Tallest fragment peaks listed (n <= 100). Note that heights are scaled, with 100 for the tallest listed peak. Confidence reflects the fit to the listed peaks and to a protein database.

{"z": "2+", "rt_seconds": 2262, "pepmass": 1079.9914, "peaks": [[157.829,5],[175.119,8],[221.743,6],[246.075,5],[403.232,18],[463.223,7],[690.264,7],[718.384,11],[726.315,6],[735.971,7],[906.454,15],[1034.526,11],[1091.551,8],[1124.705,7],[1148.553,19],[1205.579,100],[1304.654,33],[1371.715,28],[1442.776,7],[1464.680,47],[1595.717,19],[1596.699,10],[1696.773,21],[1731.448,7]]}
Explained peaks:
175.119 → y1
403.232 → y3
463.223 → b4
718.384 → y6
906.454 → y8
1034.526 → y9
1091.551 → y10
1148.553 → y11
1205.579 → y12
1304.654 → y13
1464.680 → y14
1595.717 → y15
1696.773 → y16
Leading candidate: YGLETMC(cam)VGGGQGMAMIVER (prob. 0.99)
Mass error: +0.1 ppm
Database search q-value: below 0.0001
Precursor neutral mass: 2157.968 Da
Stretches of unproven order: Y1-E4, G13-M14, A15-I17, V18-E19

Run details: Sample from Ferrimicrobium acidiphilum DSM 19497. Experimental condition: strain: DSM 19497; material: cells. Digested with trypsin. Instrument: Orbitrap Fusion; fragmentation: HCD.